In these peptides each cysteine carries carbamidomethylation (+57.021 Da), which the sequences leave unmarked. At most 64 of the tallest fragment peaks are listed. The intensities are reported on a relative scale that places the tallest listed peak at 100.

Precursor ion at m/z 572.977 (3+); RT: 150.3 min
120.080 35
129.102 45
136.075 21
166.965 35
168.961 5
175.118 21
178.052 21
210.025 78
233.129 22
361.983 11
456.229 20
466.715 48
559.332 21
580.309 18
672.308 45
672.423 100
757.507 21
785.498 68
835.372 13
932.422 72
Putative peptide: ARFLALLPYTDSHGR (almost certain, 99%)
Elemental formula: C78H121N23O21
Theoretical neutral mass: 1715.9107 Da
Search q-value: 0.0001
Species: Pseudomonas putida
Labelled peaks: b6 = 672.423, y8 = 932.422, b7 = 785.498, y8^2+ = 466.715, y6 = 672.308, immonium F = 120.080, b5 = 559.332, immonium Y = 136.075, a7 = 757.507, y1 = 175.118, y4 = 456.229, y7 = 835.372

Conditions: Sampled organism(s): Pseudomonas putida KT2440. Recorded for this sample: strain: PaW85 (KT2440 isogenic); material: whole cells; genotype: wild type; medium: M9 glucose + casamino acids; time: mid-log phase. Protein cleavage by trypsin. Instrument | LTQ Orbitrap XL.